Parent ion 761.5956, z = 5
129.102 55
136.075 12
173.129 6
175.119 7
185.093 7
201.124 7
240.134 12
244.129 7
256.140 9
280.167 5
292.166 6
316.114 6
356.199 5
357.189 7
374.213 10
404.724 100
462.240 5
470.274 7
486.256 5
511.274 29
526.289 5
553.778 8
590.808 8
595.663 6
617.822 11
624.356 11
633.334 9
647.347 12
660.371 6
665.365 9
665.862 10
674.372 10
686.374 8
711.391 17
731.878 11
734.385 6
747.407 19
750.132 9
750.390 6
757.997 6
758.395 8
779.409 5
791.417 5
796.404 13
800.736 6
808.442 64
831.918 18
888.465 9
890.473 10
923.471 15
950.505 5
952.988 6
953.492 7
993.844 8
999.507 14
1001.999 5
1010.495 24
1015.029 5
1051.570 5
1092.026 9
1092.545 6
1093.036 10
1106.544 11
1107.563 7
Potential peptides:
#1 RAELYEKTDKLDEALEDYKSILEKDPSIHQAR	99%
Formula: C166H267N45O57 | Monoisotopic mass: 3802.9377 Da | Precursor error: +1.0 ppm | Share of listed intensity explained: 79% | Bonds covered: 25 of 31 | Precursor neutral mass: 3802.942 Da
Peak annotations: imm Y 136.075, int. SI-CO 173.129, y1 175.119, int. PS 185.093, int. SI 201.124, int. DK 244.129, y4(2+) 256.140, int. YK 292.166, int. DEA 316.114, y6(2+) 356.199, b3 357.189, y3 374.213, y7(2+) 404.724, y8(2+) 462.240, b4 470.274, int. KLDE 486.256, y4 511.274, y9(2+) 526.289, b9(2+) 553.778, y10(2+) 590.808, y15(3+) 595.663, b10(2+) 617.822, y5 624.356, b5 633.334, y11(2+) 647.347, b11-H2O(2+) 665.365, b11-NH3(2+) 665.862, b11(2+) 674.372, y6 711.391, b12(2+) 731.878, y13(2+) 747.407, parent-H2O(5+) 757.997, y7-NH3 791.417, b13(2+) 796.404, y7 808.442, b14(2+) 831.918, b15(2+) 888.465, b7 890.473, y8 923.471, y16(2+) 950.505, b16(2+) 952.988, b16(2+)+i 953.492, b25(3+) 999.507, b17-NH3(2+) 1001.999, b17(2+) 1010.495, y17(2+) 1015.029, y9 1051.570, b18(2+) 1092.026, b9 1106.544

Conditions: Sample species: Homo sapiens. Sample details: clinical group: histologically normal; time: fetal; material: ovary; extract: basic reversed-phase peptide fractionation; method: basic reversed-phase fractionation, LTQ Orbitrap Elite; fraction: 11. Proteins were proteolysed with trypsin. Ions fragmented via HCD.